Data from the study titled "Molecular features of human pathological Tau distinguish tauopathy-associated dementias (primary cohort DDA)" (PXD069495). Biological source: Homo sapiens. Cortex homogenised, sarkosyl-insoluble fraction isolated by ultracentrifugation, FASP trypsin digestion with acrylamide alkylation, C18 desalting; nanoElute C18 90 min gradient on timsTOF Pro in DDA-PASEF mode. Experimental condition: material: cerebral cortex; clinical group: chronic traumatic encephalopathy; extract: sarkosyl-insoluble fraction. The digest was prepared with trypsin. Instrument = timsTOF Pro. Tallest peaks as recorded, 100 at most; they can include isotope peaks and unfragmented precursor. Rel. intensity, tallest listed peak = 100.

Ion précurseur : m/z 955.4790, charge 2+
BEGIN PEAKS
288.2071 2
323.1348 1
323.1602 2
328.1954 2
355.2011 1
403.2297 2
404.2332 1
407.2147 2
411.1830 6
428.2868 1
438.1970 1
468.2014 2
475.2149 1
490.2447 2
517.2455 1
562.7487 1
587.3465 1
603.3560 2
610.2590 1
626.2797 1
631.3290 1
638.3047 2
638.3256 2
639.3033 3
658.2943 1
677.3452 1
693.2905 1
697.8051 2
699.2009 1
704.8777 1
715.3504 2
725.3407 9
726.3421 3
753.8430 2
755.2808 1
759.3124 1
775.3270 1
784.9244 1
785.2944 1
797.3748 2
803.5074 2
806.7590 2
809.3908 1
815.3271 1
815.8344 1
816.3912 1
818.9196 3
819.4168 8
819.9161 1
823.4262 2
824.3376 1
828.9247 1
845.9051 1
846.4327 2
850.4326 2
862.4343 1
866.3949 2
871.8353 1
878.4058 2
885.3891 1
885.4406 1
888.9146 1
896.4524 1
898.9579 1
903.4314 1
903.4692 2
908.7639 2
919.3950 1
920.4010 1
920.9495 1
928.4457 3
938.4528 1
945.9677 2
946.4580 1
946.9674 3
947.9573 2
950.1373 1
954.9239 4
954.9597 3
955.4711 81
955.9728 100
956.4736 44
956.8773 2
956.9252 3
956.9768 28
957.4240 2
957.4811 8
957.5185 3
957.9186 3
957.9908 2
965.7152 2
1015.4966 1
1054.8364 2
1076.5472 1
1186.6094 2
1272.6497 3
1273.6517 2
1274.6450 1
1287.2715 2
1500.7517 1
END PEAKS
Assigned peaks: y2 (288.21) | y3 (403.23) | y5 (631.33) | y7 (846.43) | y11 (1272.65) | y15(2+) (818.92) | b3 (411.18) | b4 (468.20) | b6 (638.30) | b7 (725.34) | y6-NH3 (715.35) | prec-H2O(2+) (946.46) | prec-NH3(2+) (946.97) | prec(2+) (955.47) | internal-GLSP (355.20) | b7 iso1 (726.34) | prec(2+) iso1 (955.97) | prec(2+) iso2 (956.47) | prec(2+) iso3 (956.98) | y11 iso1 (1273.65) | y11 iso2 (1274.65)
Assignment: C[+71.0371]VHGGLSPEINTLDDIR
P(correct): 99%
Molecular formula: C80H132N24O28S
Monoisotopic mass: 1908.9364 Da
Precursor error: +3.7 ppm
Share of listed intensity explained: 67%
Protein's organism: Homo sapiens
Observed mass: 1908.943 Da